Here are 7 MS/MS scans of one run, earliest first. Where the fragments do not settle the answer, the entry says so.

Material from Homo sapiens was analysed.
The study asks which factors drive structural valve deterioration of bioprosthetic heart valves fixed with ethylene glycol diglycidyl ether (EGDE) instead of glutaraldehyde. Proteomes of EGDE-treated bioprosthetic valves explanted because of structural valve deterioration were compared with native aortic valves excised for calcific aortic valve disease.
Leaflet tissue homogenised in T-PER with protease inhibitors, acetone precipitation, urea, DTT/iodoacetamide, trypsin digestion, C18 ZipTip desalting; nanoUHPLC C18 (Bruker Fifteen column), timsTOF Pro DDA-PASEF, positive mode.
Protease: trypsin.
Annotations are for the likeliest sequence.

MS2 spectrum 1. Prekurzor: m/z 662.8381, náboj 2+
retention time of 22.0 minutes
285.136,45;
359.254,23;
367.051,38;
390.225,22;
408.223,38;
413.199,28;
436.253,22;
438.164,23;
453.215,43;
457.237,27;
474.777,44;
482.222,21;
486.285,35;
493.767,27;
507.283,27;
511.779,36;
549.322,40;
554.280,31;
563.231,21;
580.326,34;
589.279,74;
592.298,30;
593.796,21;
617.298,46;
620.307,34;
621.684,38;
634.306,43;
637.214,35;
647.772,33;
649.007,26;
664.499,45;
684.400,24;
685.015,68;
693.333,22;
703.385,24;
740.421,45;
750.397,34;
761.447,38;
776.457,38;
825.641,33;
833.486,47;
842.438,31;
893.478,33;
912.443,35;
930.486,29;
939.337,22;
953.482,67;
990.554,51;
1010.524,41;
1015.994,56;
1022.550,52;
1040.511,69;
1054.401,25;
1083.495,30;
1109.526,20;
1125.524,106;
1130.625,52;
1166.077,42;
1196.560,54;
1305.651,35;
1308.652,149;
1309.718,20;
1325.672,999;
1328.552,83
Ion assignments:
ion	m/z
b7	693.333
y6	703.385
y8	953.482
y9	1010.524
y10	1125.524
y11	1196.560
Call: KADGSYAAWLSR, 90%
Calculated mass: 1323.6571 Da; Error: +3.4 ppm; Matched intensity: 9%; Stretches of unproven order: S5-Y6, A8-R12

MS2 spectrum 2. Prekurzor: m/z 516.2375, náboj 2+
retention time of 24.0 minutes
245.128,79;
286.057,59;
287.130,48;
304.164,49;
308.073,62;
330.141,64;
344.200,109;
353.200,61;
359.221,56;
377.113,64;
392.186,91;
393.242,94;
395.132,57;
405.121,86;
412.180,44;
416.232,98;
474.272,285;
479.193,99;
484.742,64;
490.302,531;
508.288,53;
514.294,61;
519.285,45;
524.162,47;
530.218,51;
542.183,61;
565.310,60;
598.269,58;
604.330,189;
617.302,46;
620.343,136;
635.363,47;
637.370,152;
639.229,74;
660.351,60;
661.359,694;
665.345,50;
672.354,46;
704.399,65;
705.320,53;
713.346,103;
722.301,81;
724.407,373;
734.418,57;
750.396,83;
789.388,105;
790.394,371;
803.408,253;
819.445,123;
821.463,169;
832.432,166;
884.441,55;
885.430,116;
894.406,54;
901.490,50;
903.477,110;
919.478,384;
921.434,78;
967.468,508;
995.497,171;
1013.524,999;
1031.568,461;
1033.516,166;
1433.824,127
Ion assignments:
ion	m/z
b2	308.073
y3	393.242
y4	490.302
b4-H2O	524.162
b4	542.183
y5-NH3	620.343
y5	637.370
b5	639.229
b6-CH4SO	722.301
y6	724.407
y7	884.441
Call: M[Oxidation]C[Carbamidomethyl]SFPFVK, 99%
Calculated mass: 1030.4616 Da; Error: -1.1 ppm; Matched intensity: 18%; Stretches of unproven order: F6-K8

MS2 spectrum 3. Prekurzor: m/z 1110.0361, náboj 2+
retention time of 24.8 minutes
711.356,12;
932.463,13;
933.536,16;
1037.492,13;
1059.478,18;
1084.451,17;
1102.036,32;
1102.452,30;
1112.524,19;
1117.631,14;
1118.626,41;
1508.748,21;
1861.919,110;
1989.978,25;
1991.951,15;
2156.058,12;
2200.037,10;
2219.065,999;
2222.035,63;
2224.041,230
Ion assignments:
ion	m/z
b6	711.356
b9	1084.451
y9-H2O	1117.631
y12	1508.748
precursor	2219.065
Call: SQKGYFDEEDVLYNISRR, 60%; another sequence or form, 40%

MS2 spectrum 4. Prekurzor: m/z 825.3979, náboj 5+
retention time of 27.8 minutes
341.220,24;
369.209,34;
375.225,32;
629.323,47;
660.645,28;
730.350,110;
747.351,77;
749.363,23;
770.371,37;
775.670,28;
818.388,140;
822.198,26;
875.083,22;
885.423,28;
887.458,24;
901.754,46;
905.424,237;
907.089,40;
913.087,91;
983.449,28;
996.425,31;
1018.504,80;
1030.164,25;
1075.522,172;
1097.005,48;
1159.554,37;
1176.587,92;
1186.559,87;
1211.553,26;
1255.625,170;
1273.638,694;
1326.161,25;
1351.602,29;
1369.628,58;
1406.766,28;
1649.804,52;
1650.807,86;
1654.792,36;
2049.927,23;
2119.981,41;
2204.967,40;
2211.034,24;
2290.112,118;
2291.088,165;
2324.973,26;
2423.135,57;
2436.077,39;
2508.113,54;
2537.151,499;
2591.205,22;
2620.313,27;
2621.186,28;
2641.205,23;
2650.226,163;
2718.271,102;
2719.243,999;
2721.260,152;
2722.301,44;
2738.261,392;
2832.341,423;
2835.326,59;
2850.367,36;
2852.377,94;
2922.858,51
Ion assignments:
ion	m/z
y3	375.225
y6	747.351
y7	818.388
y8	905.424
b26^3	913.087
b19-H2O^2	983.449
y9	1018.504
y10	1075.522
y11-NH3	1159.554
y11	1176.587
b23^2	1211.553
y12-H2O	1255.625
y12	1273.638
b22	2291.088
b24	2537.151
b25	2650.226
b26-H2O	2719.243
b27-H2O	2832.341
b27	2850.367
Call: IVAC[Carbamidomethyl]ASYKPSREESSSGSSHAVMDISLPTGISANEEDLK, 90%
Calculated mass: 4121.9522 Da; Error: +0.2 ppm; Matched intensity: 63%; Stretches of unproven order: I1-V22, N34-E36, D37-K39

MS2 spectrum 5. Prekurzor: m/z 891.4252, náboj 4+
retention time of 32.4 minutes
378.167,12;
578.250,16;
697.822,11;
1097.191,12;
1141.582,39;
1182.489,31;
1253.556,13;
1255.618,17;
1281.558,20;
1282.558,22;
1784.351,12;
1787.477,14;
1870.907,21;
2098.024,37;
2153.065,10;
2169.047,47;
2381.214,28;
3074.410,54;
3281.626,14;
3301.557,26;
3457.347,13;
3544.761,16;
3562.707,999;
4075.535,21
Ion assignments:
ion	m/z
b3	378.167
b12^2	697.822
y20^2	1141.582
b10	1182.489
a11	1253.556
b11	1281.558
b11 M+1	1282.558
y16	1870.907
y18	2098.024
y19	2169.047
y21	2381.214
precursor	3562.707
Call: VYDLHGSC[Carbamidomethyl]SYVLAQVC[Carbamidomethyl]HPKPGDEDFSIVLEK, 60%; another sequence or form, 40%

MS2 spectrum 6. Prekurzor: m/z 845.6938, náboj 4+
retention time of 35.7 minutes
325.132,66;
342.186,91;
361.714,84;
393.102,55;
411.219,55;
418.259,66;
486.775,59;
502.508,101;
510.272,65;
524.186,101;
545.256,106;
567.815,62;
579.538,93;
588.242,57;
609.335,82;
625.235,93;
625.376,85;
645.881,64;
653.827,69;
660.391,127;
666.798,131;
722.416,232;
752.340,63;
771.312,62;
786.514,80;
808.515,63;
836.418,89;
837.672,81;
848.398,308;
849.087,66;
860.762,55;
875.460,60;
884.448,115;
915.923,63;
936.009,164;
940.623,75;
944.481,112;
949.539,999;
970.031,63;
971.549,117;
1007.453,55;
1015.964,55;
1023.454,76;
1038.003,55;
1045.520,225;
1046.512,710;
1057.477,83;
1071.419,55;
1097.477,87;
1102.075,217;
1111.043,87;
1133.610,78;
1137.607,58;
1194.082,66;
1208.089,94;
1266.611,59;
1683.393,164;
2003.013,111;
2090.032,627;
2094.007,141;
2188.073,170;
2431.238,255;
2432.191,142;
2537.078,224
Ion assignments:
ion	m/z
internal PML	342.186
b6	609.335
y6	660.391
b7	722.416
y23^3	849.087
y17^2	944.481
b9	949.539
y9	971.549
y19^2	1045.520
y20^2	1102.075
y18	2003.013
y19	2090.032
y22	2431.238
Call: VPNQGIIINPMLSDETNIC[Carbamidomethyl]NGKPVDGLTTLR, 90%
Calculated mass: 3378.7276 Da; Error: +5.5 ppm; Matched intensity: 38%; Stretches of unproven order: V1-I6, P10-M11, E15-K22, P23-D25, G26-R31

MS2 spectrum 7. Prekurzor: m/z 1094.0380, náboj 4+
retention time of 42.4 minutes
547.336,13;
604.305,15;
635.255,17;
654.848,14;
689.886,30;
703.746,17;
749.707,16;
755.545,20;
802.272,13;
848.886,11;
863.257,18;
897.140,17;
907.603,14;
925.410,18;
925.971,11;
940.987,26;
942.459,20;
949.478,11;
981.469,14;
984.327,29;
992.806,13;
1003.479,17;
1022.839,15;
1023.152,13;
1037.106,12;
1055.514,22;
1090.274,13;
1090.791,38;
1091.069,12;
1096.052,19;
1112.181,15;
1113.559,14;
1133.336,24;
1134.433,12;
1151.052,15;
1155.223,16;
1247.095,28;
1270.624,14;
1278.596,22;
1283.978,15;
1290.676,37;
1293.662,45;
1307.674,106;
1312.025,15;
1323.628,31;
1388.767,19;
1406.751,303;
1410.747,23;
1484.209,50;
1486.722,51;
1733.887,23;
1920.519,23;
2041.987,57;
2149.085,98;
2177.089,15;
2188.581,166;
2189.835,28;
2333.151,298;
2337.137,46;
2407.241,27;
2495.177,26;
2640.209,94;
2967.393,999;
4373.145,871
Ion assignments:
ion	m/z
b16^2	940.987
y17^2	942.459
b25^3	949.478
y9	981.469
y28^3	1022.839
y23^2	1247.095
b11	1307.674
y12	1323.628
b12-H2O	1388.767
b12	1406.751
y27^2	1484.209
b15	1733.887
y20	2149.085
y22	2333.151
y24	2640.209
y27	2967.393
precursor	4373.145
Call: LLEPHC[Carbamidomethyl]FPLSLVPTEFC[Carbamidomethyl]PSPPALKDGFVQDEGTM[Oxidation]FPVGK, 90%
Calculated mass: 4372.1258 Da; Error: -0.7 ppm; Matched intensity: 73%; Stretches of unproven order: L1-L11, P13-E15, P18-S19, P20-A22, L23-D25, G26-F27, V28-D30, E31-K39